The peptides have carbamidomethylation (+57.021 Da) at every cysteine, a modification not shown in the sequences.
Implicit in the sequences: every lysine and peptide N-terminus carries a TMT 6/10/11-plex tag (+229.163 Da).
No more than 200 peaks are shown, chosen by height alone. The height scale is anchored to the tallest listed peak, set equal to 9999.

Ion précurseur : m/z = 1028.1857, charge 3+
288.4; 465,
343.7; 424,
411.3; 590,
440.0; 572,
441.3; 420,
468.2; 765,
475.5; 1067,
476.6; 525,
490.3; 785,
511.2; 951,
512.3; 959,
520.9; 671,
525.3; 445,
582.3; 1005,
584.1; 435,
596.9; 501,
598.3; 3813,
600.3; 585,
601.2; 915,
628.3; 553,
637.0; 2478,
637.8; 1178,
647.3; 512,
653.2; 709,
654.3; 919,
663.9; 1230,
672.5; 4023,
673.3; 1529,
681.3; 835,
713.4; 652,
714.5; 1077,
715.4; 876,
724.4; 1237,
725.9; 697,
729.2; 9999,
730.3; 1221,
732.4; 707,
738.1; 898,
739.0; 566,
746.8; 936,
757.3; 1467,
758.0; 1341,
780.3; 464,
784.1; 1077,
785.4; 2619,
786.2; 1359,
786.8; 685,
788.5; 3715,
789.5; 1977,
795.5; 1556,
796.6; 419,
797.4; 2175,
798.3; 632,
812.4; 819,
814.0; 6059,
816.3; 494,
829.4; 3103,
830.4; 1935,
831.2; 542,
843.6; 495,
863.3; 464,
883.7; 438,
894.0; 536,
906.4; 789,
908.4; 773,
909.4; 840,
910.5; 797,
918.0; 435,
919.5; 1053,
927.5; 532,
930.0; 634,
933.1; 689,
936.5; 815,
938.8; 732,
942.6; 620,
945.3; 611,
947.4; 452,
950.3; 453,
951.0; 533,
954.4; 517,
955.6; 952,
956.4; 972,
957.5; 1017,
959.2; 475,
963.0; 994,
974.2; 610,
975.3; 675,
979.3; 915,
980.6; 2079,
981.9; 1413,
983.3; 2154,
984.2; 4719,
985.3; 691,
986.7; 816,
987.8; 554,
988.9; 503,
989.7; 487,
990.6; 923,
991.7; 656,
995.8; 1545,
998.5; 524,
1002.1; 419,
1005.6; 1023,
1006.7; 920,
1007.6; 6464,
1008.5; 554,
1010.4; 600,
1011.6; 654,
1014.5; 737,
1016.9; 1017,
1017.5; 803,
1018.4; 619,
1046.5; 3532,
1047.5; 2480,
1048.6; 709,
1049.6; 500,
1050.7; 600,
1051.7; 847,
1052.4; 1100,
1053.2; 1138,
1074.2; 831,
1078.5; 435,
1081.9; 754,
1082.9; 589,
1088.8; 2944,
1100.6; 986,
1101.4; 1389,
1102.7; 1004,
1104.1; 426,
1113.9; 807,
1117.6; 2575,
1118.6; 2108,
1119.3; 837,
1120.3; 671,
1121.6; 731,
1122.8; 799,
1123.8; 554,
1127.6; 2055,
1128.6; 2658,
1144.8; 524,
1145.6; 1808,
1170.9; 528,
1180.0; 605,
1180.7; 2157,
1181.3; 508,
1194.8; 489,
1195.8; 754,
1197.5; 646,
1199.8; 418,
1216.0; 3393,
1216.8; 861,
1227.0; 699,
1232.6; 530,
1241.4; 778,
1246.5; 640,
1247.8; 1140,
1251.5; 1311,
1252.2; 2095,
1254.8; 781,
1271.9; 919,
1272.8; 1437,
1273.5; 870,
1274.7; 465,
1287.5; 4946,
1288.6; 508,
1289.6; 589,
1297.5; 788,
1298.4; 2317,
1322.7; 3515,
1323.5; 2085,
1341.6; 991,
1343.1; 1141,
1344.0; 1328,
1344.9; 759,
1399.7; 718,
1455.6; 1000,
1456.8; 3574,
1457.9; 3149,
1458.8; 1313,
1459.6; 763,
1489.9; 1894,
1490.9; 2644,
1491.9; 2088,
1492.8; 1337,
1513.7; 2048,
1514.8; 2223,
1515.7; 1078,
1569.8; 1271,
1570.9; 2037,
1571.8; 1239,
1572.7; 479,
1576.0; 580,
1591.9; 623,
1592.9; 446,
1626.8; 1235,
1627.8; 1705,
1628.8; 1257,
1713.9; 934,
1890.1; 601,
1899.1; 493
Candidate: HMNLTETTDALLGPLEAGCPELSDLR
Match probability: 90%
Modified residues: only the fixed ones; Molecular formula: C128[13C]4H217N34[15N]O45S2; Calculated mass: 3081.5314 Da; Source protein: F-box domain-containing protein (PAPYR_993, A0ABQ8UTB3); Organism: Paratrimastix pyriformis; Neutral mass: 3081.535 Da; Residues whose order the peaks leave open: H1-E6, T7-D9, G13-L15, G18-C19, E21-L22, S23-R26
Matched peaks: y4 = 490.3 | y6 = 732.4 | y7 = 829.4 | y9 = 1046.5 | y10 = 1117.6 | y11 = 1246.5 | y14 = 1513.7 | b6 = 955.6 | b9^2 = 637.0 | b10^2 = 672.5 | b12 = 1569.8 | b12^2 = 785.4 | b19^2 = 1127.6 | y7-17 = 812.4 | y10-17 = 1100.6 | y12-18 = 1341.6 | y13^2 or b11^2 = 729.2 | y15^2 or b13^2 = 814.0 | y13 or b11 = 1456.8 | y15 or b13 = 1626.8 | y7 iso1 = 830.4 | y10 iso1 = 1118.6 | y14 iso1 = 1514.8

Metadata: The sample analysed here came from Paratrimastix pyriformis. Recorded for this sample: material: cells; tmt channels: differential centrifugation subcellular fractions (LOPIT). Enzyme: trypsin. Tandem mass spectra were obtained on Orbitrap Fusion by means of CID fragmentation. MS2 resolution: low (0.5 m/z tolerance).